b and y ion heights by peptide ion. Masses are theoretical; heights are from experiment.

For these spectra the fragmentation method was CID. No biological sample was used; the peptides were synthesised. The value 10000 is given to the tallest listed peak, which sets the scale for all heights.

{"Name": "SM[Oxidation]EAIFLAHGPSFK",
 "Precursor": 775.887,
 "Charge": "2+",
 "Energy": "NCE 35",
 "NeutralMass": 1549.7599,
 "msms": [[235.075,566,"b2"],[294.181,1069,"y2"],[364.117,1080,"b3"],[372.195,417,"y7^2"],[381.213,699,"y3"],[435.154,2487,"b4"],[478.266,2246,"y4"],[502.272,548,"y9^2"],[508.747,85,"b9^2"],[535.287,6235,"y5"],[537.258,587,"b10^2"],[548.238,1364,"b5"],[558.814,498,"y10^2"],[585.784,273,"b11^2"],[594.332,1234,"y11^2"],[629.300,637,"b12^2"],[658.854,3562,"y12^2"],[672.346,4854,"y6"],[695.307,1227,"b6"],[702.834,898,"b13^2"],[732.371,2202,"y13^2"],[808.391,997,"b7"],[856.468,3777,"y8"],[879.428,1289,"b8"],[1003.536,10000,"y9"],[1016.487,3508,"b9"],[1073.508,2120,"b10"],[1116.620,2961,"y10"],[1170.561,439,"b11"],[1187.657,1654,"y11"],[1257.593,322,"b12"],[1316.700,1212,"y12"],[1404.662,1020,"b13"]]}

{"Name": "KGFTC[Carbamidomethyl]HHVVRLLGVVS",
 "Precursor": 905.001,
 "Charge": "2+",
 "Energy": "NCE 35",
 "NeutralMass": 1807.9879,
 "msms": [[333.192,38,"b3"],[361.208,7,"y4"],[434.240,111,"b4"],[471.311,31,"y9^2"],[474.292,98,"y5"],[484.232,85,"b8^2"],[539.840,126,"y10^2"],[587.376,178,"y6"],[594.270,412,"b5"],[608.370,187,"y11^2"],[611.817,142,"b10^2"],[668.359,585,"b11^2"],[688.385,122,"y12^2"],[724.901,2952,"b12^2"],[731.329,787,"b6"],[738.909,748,"y13^2"],[743.477,950,"y7"],[753.412,1425,"b13^2"],[802.946,6309,"b14^2"],[812.443,396,"y14^2"],[840.954,1427,"y15^2"],[842.546,1235,"y8"],[852.480,10000,"b15^2"],[868.388,897,"b7"],[941.614,867,"y9"],[967.457,746,"b8"],[1066.525,671,"b9"],[1078.673,1326,"y10"],[1215.732,636,"y11"],[1222.626,204,"b10"],[1335.710,111,"b11"],[1375.763,210,"y12"],[1448.794,143,"b12"],[1476.810,259,"y13"],[1505.816,39,"b13"],[1604.884,16,"b14"],[1623.879,49,"y14"],[1680.900,93,"y15"],[1703.953,20,"b15"]]}

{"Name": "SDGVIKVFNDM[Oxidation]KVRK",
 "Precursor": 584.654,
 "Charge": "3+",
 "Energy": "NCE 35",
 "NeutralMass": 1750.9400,
 "msms": [[203.066,876,"b2"],[260.088,2170,"b3"],[265.692,228,"y4^2"],[303.214,575,"y2"],[339.210,6196,"y5^2"],[350.205,58,"b7^2"],[359.156,1776,"b4"],[396.723,468,"y6^2"],[402.282,1671,"y3"],[423.740,41,"b8^2"],[453.745,1010,"y7^2"],[472.240,1235,"b5"],[480.761,309,"b9^2"],[527.279,2130,"y8^2"],[530.377,1642,"y4"],[538.275,191,"b10^2"],[576.813,1470,"y9^2"],[600.335,856,"b6"],[640.861,4265,"y10^2"],[677.413,1143,"y5"],[697.403,10000,"y11^2"],[699.404,1168,"b7"],[725.374,555,"b13^2"],[746.937,1758,"y12^2"],[775.448,9800,"y13^2"],[792.440,605,"y6"],[803.424,2490,"b14^2"],[832.961,576,"y14^2"],[846.472,554,"b8"],[906.483,306,"y7"],[960.515,348,"b9"],[1053.551,309,"y8"],[1075.542,2499,"b10"],[1152.619,280,"y9"],[1222.577,95,"b11"],[1280.714,5,"y10"],[1350.672,8,"b12"]]}

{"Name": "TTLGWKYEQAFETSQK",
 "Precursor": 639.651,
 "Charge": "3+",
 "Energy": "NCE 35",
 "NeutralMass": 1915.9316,
 "msms": [[203.103,368,"b2"],[232.129,31,"y4^2"],[275.171,202,"y2"],[316.187,107,"b3"],[344.195,98,"b6^2"],[362.203,326,"y3"],[370.185,374,"y6^2"],[373.208,370,"b4"],[405.703,228,"y7^2"],[425.727,198,"b7^2"],[463.251,805,"y4"],[490.248,218,"b8^2"],[534.254,1232,"y9^2"],[554.277,1382,"b9^2"],[559.287,481,"b5"],[589.796,677,"b10^2"],[592.294,1149,"y5"],[615.786,678,"y10^2"],[663.330,302,"b11^2"],[679.833,1008,"y11^2"],[687.382,270,"b6"],[727.851,461,"b12^2"],[739.362,2028,"y6"],[772.873,1754,"y12^2"],[778.375,494,"b13^2"],[801.383,5317,"y13^2"],[810.399,974,"y7"],[850.446,477,"b7"],[857.925,10000,"y14^2"],[885.920,443,"b15^2"],[908.449,349,"y15^2"],[938.458,275,"y8"],[979.488,672,"b8"],[1067.500,1193,"y9"],[1107.547,98,"b9"],[1178.584,267,"b10"],[1230.564,42,"y10"],[1325.652,24,"b11"]]}

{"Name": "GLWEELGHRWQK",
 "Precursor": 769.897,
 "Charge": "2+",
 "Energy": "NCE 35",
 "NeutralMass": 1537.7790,
 "msms": [[275.171,136,"y2"],[357.192,439,"b3"],[461.251,1077,"y3"],[462.762,326,"y7^2"],[486.235,569,"b4"],[527.283,648,"y8^2"],[539.775,566,"b9^2"],[591.804,509,"y9^2"],[615.277,10000,"b5"],[617.352,2661,"y4"],[632.815,1597,"b10^2"],[684.844,2109,"y10^2"],[696.844,7671,"b11^2"],[728.361,789,"b6"],[741.386,521,"y11^2"],[754.411,2032,"y5"],[785.383,345,"b7"],[811.432,4585,"y6"],[922.442,1708,"b8"],[924.516,2910,"y7"],[1053.559,1555,"y8"],[1078.543,2842,"b9"],[1182.601,724,"y9"],[1264.622,1268,"b10"],[1368.681,98,"y10"],[1392.681,192,"b11"]]}

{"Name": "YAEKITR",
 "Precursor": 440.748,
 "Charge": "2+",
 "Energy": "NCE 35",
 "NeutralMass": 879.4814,
 "msms": [[175.119,3386,"y1"],[235.108,4509,"b2"],[259.176,1589,"y4^2"],[276.167,2937,"y2"],[303.168,783,"b5^2"],[323.698,1799,"y5^2"],[359.216,7119,"y6^2"],[364.150,1722,"b3"],[389.251,6631,"y3"],[492.245,692,"b4"],[517.346,5840,"y4"],[605.329,2264,"b5"],[646.388,10000,"y5"],[706.377,800,"b6"],[717.425,1929,"y6"]]}

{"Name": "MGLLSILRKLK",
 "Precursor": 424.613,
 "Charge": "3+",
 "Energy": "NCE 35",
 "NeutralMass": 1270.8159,
 "msms": [[147.113,42,"y1"],[189.069,285,"b2"],[260.197,26,"y2"],[302.153,300,"b3"],[329.242,36,"y5^2"],[385.784,60,"y6^2"],[388.292,90,"y3"],[415.237,396,"b4"],[429.300,43,"y7^2"],[442.773,36,"b8^2"],[485.842,1322,"y8^2"],[502.269,22,"b5"],[506.820,216,"b9^2"],[542.384,1251,"y9^2"],[544.393,67,"y4"],[563.362,147,"b10^2"],[570.895,10000,"y10^2"],[615.353,2,"b6"],[657.477,31,"y5"],[728.438,2,"b7"],[770.561,6,"y6"],[857.593,5,"y7"],[884.539,3,"b8"],[1012.634,7,"b9"]]}

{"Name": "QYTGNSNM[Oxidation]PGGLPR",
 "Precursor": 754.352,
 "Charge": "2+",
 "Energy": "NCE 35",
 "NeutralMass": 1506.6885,
 "msms": [[272.172,3057,"y2"],[292.129,387,"b2"],[372.197,18,"y7^2"],[385.256,758,"y3"],[393.177,195,"b3"],[429.219,47,"y8^2"],[442.277,715,"y4"],[450.198,59,"b4"],[472.735,55,"y9^2"],[499.299,343,"y5"],[558.267,401,"y11^2"],[564.241,222,"b5"],[596.352,10000,"y6"],[608.791,2140,"y12^2"],[651.273,153,"b6"],[690.322,475,"y13^2"],[743.387,1096,"y7"],[765.316,32,"b7"],[857.430,1117,"y8"],[912.352,707,"b8"],[944.462,1780,"y9"],[1009.404,9,"b9"],[1058.505,348,"y10"],[1066.426,83,"b10"],[1115.526,933,"y11"],[1123.447,166,"b11"],[1216.574,1664,"y12"],[1236.531,897,"b12"],[1333.584,38,"b13"],[1379.637,26,"y13"]]}

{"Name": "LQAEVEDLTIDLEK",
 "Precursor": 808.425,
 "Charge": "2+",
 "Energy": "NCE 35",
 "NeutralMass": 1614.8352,
 "msms": [[242.150,897,"b2"],[276.155,238,"y2"],[313.187,682,"b3"],[389.239,594,"y3"],[416.245,26,"y7^2"],[442.230,943,"b4"],[504.266,3076,"y4"],[538.280,51,"y9^2"],[541.298,1299,"b5"],[587.814,64,"y10^2"],[617.350,1844,"y5"],[652.335,315,"y11^2"],[670.341,980,"b6"],[687.854,287,"y12^2"],[718.398,3831,"y6"],[751.883,910,"y13^2"],[785.368,1466,"b7"],[831.482,1550,"y7"],[898.452,1495,"b8"],[946.509,3708,"y8"],[999.499,865,"b9"],[1075.552,8408,"y9"],[1112.583,944,"b10"],[1174.620,4678,"y10"],[1227.610,707,"b11"],[1303.663,2703,"y11"],[1340.694,311,"b12"],[1374.700,10000,"y12"],[1469.737,462,"b13"],[1502.758,27,"y13"]]}

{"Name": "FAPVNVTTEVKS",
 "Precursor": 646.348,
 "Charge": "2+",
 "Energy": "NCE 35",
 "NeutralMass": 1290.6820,
 "msms": [[219.113,199,"b2"],[234.145,241,"y2"],[316.166,41,"b3"],[333.213,170,"y3"],[382.213,30,"y7^2"],[415.234,77,"b4"],[439.235,4,"y8^2"],[462.256,61,"y4"],[488.769,5,"y9^2"],[529.277,63,"b5"],[537.295,10000,"y10^2"],[563.304,191,"y5"],[572.814,173,"y11^2"],[593.827,37,"b11^2"],[628.345,386,"b6"],[664.351,418,"y6"],[729.393,78,"b7"],[763.420,157,"y7"],[830.441,38,"b8"],[877.463,657,"y8"],[959.483,87,"b9"],[976.531,98,"y9"],[1058.552,477,"b10"],[1073.584,988,"y10"],[1144.621,11,"y11"],[1186.647,2,"b11"]]}

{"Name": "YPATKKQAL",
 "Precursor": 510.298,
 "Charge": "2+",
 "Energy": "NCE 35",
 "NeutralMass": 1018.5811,
 "msms": [[203.139,339,"y2"],[230.150,77,"y4^2"],[261.123,1108,"b2"],[281.155,6,"b5^2"],[294.197,21,"y5^2"],[331.198,121,"y3"],[332.160,560,"b3"],[344.721,154,"y6^2"],[345.203,144,"b6^2"],[380.240,1963,"y7^2"],[409.232,635,"b7^2"],[428.766,10000,"y8^2"],[433.208,328,"b4"],[444.751,2815,"b8^2"],[459.293,644,"y4"],[561.303,375,"b5"],[587.388,557,"y5"],[688.435,1332,"y6"],[689.398,947,"b6"],[759.472,2390,"y7"],[817.457,285,"b7"],[856.525,336,"y8"],[888.494,71,"b8"]]}

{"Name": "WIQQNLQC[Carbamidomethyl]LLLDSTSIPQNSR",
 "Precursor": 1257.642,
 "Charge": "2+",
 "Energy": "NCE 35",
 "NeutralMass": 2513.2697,
 "msms": [[376.194,39,"y3"],[428.229,43,"b3"],[504.252,25,"y4"],[552.768,3,"y10^2"],[556.288,52,"b4"],[601.305,10000,"y5"],[609.310,7,"y11^2"],[665.852,7,"y12^2"],[670.331,69,"b5"],[714.389,525,"y6"],[722.394,10,"y13^2"],[783.415,115,"b6"],[801.421,684,"y7"],[802.409,230,"y14^2"],[866.438,34,"y15^2"],[902.469,469,"y8"],[911.473,193,"b7"],[980.002,31,"y17^2"],[989.501,1212,"y9"],[1044.031,15,"y18^2"],[1071.504,92,"b8"],[1104.528,1721,"y10"],[1108.060,100,"y19^2"],[1164.602,39,"y20^2"],[1184.588,304,"b9"],[1217.612,1329,"y11"],[1297.672,443,"b10"],[1330.696,662,"y12"],[1410.756,630,"b11"],[1443.780,276,"y13"],[1525.783,600,"b12"],[1603.811,388,"y14"],[1612.815,135,"b13"],[1713.863,190,"b14"],[1731.869,276,"y15"],[1800.895,218,"b15"],[1844.953,120,"y16"],[1913.979,1682,"b16"]]}

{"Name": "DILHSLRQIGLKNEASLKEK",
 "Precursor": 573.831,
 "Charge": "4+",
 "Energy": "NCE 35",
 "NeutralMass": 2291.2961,
 "msms": [[173.116,96,"y4^3"],[202.127,352,"y5^3"],[229.118,1840,"b2"],[240.134,573,"b4^2"],[259.171,246,"y4^2"],[268.820,154,"y7^3"],[276.155,424,"y2"],[279.164,155,"b7^3"],[338.205,560,"y6^2"],[340.192,179,"b6^2"],[342.202,416,"b3"],[349.533,105,"y9^3"],[359.545,501,"b9^3"],[378.552,204,"b10^3"],[387.228,384,"y10^3"],[402.727,219,"y7^2"],[404.250,490,"y3"],[406.235,197,"y11^3"],[416.247,227,"b11^3"],[418.243,831,"b7^2"],[459.748,1709,"y8^2"],[479.261,1744,"b4"],[482.272,1357,"b8^2"],[486.616,1290,"y13^3"],[517.334,7607,"y4"],[538.814,3250,"b9^2"],[563.653,1727,"b15^3"],[567.325,576,"b10^2"],[576.344,115,"y15^3"],[580.338,516,"y10^2"],[604.366,1906,"y5"],[605.355,4319,"y16^3"],[608.848,1852,"y11^2"],[623.867,1294,"b11^2"],[630.358,750,"b17^3"],[665.390,1821,"y12^2"],[673.057,2578,"b18^3"],[675.404,2323,"y6"],[679.377,1509,"b6"],[687.914,1113,"b12^2"],[688.736,10000,"y18^3"],[716.071,4136,"b19^3"],[726.430,1110,"y19^3"],[729.420,2181,"y13^2"],[744.936,638,"b13^2"],[804.446,1163,"y7"],[807.470,494,"y14^2"],[809.457,858,"b14^2"],[835.478,358,"b7"],[888.492,619,"b16^2"],[907.528,604,"y16^2"],[918.489,692,"y8"],[945.034,883,"b17^2"],[963.537,230,"b8"],[976.058,141,"y17^2"],[1009.081,186,"b18^2"],[1032.600,81,"y18^2"],[1046.584,88,"y9"],[1073.603,38,"b19^2"],[1076.621,201,"b9"],[1133.643,94,"b10"],[1159.668,31,"y10"],[1216.690,39,"y11"],[1246.727,161,"b11"]]}

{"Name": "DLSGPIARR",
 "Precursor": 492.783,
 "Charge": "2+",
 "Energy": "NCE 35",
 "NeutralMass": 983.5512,
 "msms": [[175.119,313,"y1"],[229.118,246,"b2"],[258.174,12,"y4^2"],[306.701,302,"y5^2"],[316.150,72,"b3"],[331.220,54,"y2"],[335.211,714,"y6^2"],[373.172,29,"b4"],[378.727,1037,"y7^2"],[402.257,198,"y3"],[405.727,26,"b8^2"],[435.269,10000,"y8^2"],[470.225,53,"b5"],[515.341,47,"y4"],[583.309,42,"b6"],[612.394,131,"y5"],[654.346,30,"b7"],[669.415,130,"y6"],[756.448,130,"y7"],[810.447,443,"b8"],[869.532,1,"y8"]]}